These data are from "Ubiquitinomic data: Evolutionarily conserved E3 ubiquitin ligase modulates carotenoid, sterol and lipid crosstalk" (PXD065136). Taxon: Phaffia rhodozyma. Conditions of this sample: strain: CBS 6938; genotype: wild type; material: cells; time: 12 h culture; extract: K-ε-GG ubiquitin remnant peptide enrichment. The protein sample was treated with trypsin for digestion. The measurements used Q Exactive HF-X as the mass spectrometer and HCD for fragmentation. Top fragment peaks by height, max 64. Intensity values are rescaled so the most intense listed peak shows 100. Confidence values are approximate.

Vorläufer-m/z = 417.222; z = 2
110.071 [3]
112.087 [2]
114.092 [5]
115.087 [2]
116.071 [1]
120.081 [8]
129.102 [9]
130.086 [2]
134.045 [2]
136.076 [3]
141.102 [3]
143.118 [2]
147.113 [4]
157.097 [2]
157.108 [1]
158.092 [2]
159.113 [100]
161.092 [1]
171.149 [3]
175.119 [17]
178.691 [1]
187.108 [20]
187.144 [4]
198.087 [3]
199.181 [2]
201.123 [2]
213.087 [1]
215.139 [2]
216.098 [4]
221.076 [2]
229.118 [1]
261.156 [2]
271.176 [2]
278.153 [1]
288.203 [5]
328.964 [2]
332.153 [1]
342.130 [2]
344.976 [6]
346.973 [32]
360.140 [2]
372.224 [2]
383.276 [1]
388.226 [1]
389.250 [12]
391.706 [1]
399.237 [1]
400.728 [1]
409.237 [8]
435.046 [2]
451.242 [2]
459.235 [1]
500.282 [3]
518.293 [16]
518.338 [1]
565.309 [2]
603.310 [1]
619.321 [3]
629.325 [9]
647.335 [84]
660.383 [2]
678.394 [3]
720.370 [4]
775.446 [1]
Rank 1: SVEETIR (near certain)
Modifications: none | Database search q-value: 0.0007 | Precursor neutral mass: 832.429 Da | Order not fixed by the main ion series: S1-V2
Peak labels: 112.09 imm. R-NH3; 157.11 y1-H2O+; 158.09 y1-NH3+; 159.11 a2+; 175.12 y1+; 187.11 b2+; 187.14 int TI-CO; 201.12 int VE-CO; 215.14 int TI; 229.12 int VE; 271.18 y2-NH3+; 288.20 y2+; 342.13 int EET-H2O; 360.14 int EET; 372.22 y3-NH3+; 389.25 y3+; 500.28 y4-H2O+; 518.29 y4+; 629.33 y5-H2O+; 647.34 y5+